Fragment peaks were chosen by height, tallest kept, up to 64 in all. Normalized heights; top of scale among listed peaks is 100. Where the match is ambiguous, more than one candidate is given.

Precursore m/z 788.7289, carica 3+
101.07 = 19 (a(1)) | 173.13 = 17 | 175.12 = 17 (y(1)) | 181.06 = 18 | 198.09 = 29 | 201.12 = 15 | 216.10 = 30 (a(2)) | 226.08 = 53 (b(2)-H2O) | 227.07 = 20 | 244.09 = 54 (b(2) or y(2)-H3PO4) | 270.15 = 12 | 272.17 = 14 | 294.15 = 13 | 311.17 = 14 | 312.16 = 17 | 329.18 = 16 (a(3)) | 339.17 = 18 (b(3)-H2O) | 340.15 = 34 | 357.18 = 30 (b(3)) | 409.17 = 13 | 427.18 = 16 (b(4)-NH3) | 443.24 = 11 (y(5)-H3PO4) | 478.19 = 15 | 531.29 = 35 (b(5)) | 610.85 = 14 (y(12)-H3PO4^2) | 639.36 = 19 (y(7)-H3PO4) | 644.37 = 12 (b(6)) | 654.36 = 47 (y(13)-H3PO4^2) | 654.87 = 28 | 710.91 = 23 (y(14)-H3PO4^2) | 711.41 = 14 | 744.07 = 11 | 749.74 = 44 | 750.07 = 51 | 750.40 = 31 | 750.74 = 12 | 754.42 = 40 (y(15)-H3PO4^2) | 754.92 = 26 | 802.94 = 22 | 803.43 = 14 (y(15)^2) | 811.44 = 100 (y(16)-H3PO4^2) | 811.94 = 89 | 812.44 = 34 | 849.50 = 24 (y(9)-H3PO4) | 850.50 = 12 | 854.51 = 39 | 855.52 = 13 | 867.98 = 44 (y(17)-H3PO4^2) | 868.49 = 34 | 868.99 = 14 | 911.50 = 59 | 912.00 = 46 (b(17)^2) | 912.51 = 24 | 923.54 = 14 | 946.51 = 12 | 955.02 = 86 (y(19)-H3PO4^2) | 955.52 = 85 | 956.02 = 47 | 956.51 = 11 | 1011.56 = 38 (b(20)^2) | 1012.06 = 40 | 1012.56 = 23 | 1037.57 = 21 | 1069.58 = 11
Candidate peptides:
1) QDLSSINSISSQRPLPVAGAS(ph)R selected as M+1 | fair, 75%
2) QDLSSINSISS(ph)QRPLPVAGASR selected as M+1 | speculative, 20%
Measured neutral mass: 2363.165 Da (M+1 peak)

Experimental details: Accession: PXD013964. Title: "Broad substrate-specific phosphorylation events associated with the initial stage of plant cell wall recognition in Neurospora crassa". Species of origin: Neurospora crassa. Recorded for this sample: strain: FGSC 2489; genotype: wild type; medium: Vogel's salts, pre-grown on 2% sucrose; treatment: D-xylose; dose: 2 mM; time: 2 minute; extract: IMAC phosphopeptide enrichment. Data were collected on Q Exactive. Fragment tolerance: 0.5 m/z.